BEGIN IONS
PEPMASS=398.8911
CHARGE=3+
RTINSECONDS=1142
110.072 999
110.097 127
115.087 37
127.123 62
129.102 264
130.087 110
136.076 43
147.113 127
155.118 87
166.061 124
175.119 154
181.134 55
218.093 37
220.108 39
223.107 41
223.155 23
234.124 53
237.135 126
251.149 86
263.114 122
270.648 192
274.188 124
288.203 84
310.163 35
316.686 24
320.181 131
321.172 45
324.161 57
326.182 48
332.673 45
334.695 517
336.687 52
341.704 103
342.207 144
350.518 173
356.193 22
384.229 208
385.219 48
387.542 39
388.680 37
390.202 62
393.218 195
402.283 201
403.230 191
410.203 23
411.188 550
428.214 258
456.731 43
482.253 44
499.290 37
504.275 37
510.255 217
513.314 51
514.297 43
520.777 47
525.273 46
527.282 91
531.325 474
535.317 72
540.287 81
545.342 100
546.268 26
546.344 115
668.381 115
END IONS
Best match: [+26.0157]-KASDVHEVRK
Confidence: high
PTMs: an acetaldehyde adduct on the N-terminus
Precursor mass error: -0.2 ppm
Neutral mass: 1193.651 Da
Stretches of unproven order: A2-D4, V8-R9
Assignments:
110.072: immonium H
127.123: a1
129.102: y1-18
130.087: y1-17
147.113: y1
155.118: b1
237.135: int(VH)
324.161: b6-17^2
326.182: y5-17^2
332.673: b6^2
334.695: y5^2
384.229: y6^2
385.219: int(EVR)
388.680: b7-17^2
393.218: parent-17^3
402.283: y3
410.203: b4-18
411.188: b4-17
428.214: b4
499.290: a5
510.255: b5-17
513.314: y4-18
514.297: y4-17
520.777: y9^2
527.282: b5
531.325: y4
668.381: y5

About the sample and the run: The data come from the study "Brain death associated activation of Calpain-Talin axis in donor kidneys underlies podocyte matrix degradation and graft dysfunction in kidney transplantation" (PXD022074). The sample was obtained from Homo sapiens. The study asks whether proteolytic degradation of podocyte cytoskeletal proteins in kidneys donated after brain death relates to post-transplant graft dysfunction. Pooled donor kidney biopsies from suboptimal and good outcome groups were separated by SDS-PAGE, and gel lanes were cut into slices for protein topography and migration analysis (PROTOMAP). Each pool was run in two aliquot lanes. Sample conditions: run type: fraction series; material: kidney cortex biopsy, pooled; fraction: gel slice 12. Cleavage enzyme: trypsin. Instrument of acquisition: Q Exactive HF.